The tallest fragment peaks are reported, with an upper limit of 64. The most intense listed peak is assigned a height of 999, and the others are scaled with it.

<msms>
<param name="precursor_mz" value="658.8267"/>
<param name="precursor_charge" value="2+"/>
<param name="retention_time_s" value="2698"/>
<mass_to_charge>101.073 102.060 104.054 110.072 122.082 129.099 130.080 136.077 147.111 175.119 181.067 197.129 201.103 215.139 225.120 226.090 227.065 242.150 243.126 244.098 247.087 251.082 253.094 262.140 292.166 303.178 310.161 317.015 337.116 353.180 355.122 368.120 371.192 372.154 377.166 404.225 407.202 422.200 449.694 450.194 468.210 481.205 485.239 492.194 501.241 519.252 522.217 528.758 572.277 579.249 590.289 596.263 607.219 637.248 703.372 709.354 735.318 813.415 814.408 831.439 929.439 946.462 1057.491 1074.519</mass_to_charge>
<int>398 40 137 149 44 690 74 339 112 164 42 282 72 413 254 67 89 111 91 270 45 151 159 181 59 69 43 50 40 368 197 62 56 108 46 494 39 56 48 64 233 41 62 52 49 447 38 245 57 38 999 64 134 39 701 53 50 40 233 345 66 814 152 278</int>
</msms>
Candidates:
1. ELQDQLADTQR (high, 99%)
Mods: none | Residues whose order the peaks leave open: E1-L2
Peak assignments:
y1: 175.119
y2: 303.178
y3: 404.225
y4: 519.252
y5: 590.289
y6: 703.372
y7: 831.439
y8: 946.462
y9: 1074.519
b3: 371.192
y4-H2O: 501.241
y5-H2O: 572.277
y7-H2O: 813.415
y7-NH3: 814.408
y8-NH3: 929.439
y9-NH3: 1057.491
y9-H2O^2: 528.758
b2-H2O: 225.120
b3-H2O: 353.180
b4-H2O: 468.210
b5-H2O: 596.263
b6-H2O: 709.354
a2: 215.139
internal-LQ: 242.150
internal-QDQ: 372.154
internal-LQDQ: 485.239

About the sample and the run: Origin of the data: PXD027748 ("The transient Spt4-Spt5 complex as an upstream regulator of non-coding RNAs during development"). Taxonomy: Paramecium tetraurelia. Sample details: material: whole-cell extract; time: beginning of sexual cycle (meiosis); medium: WGP medium, then starved; extract: anti-FLAG immunoprecipitate. The proteins had been digested by trypsin. MS used: Q Exactive.